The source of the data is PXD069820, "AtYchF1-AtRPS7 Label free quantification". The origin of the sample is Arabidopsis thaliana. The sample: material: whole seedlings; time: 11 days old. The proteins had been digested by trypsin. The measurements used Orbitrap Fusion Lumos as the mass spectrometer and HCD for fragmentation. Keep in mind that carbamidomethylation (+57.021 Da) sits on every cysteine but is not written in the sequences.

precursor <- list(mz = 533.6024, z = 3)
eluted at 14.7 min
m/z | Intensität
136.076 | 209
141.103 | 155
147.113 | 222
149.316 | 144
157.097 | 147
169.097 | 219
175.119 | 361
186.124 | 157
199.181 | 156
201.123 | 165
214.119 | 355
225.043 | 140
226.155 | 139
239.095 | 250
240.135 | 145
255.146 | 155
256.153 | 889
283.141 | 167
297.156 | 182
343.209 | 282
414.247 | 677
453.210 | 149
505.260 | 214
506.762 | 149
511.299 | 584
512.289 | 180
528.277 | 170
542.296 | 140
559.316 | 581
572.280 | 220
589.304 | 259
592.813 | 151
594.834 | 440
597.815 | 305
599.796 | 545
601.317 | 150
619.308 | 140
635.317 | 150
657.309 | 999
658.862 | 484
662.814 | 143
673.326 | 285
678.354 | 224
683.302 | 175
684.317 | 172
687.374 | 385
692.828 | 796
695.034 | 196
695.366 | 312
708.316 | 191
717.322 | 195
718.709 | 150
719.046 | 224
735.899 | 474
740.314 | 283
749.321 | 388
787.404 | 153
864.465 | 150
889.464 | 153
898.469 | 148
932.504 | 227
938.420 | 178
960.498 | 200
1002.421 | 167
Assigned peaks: y1 +K 147.113, y12++ 635.317, a2 201.123
Candidate: EVTPEKEAPAAEAEK (prob. 60%)
Measured neutral mass: 1597.785 Da